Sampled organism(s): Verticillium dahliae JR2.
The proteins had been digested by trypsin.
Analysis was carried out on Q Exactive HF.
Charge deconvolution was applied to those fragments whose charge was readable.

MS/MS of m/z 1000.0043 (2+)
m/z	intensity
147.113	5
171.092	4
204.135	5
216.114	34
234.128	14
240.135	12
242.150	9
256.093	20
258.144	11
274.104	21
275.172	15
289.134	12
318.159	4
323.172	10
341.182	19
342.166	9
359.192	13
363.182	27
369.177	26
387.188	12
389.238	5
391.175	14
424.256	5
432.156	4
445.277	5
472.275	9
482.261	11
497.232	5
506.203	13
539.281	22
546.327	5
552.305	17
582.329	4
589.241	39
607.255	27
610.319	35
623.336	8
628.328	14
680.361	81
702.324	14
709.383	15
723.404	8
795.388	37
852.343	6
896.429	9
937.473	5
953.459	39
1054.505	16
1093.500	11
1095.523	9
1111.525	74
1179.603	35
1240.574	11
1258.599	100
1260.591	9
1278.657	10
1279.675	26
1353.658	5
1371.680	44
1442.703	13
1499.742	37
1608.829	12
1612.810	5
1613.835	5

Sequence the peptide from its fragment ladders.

A precursor at m/z 1000.0043 with charge 2+ means a neutral mass of 1997.994 Da.

The y ladder begins at 19.018 (water plus a proton) and is read from the C-terminus:
y1 147.113: +128.095 = K
y3 389.238: +242.125 = tentatively E + L/I, or K + N, order unknown
y4 552.305: +163.067 = Y
y5 623.336: +71.031 = A
y6 680.361: +57.025 = G
y7 795.388: +115.027 = a gap consistent with D
y8 896.429: +101.041 = T
y9 953.459: +57.030 = G
y10 1054.505: +101.046 = T
y11 1111.525: +57.020 = G
y12 1258.599: +147.074 = F
y13 1371.680: +113.081 = L/I
y14 1442.703: +71.023 = A
y15 1499.742: +57.039 = G
y16 1612.810: +113.068 = L/I
What remains between the final y ion and the whole peptide (MH+)? 386.19 = an open gap

For the b series, read from the N-terminus and start from a proton (1.007):
b? 274.104: +273.097 = tentatively C(+57.02) + L/I, or S + W, order unknown
b? 387.188: +113.084 = L/I
b? 628.328: +241.140 = tentatively L/I + Q, order unknown

From these steps alone: [273.097 Da]LLGALFGTGT[115.027 Da]GAY[242.125 Da]K. Mass does not tell L from I, so L stands for either.

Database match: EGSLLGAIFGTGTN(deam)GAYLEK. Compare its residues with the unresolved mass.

273.097 Da is EGS, whose residues add up to 273.096.
115.027 Da is N(deam), whose residues add up to 115.027.
242.125 Da is LE, whose residues add up to 242.127.
Calculated mass 1997.995 Da; observed 1997.994 Da.

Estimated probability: 99%
Fragment annotation:
mz,ion
1258.599,y12
680.361,y6
1111.525,y11
1371.680,y13
953.459,y9
795.388,y7
1499.742,y15
610.319,b7-H2O
369.177,b4-H2O
539.281,b6-H2O
274.104,b3
256.093,b3-H2O
552.305,y4
1054.505,y10
628.328,b7
359.192,a4
1442.703,y14
387.188,b4
1093.500,y11-H2O
1240.574,y12-H2O
258.144,y2-H2O
482.261,b5-H2O
242.150,internal-LGA
896.429,y8
623.336,y5
723.404,b8-H2O
389.238,y3
1612.810,y16
1353.658,y13-H2O
147.113,y1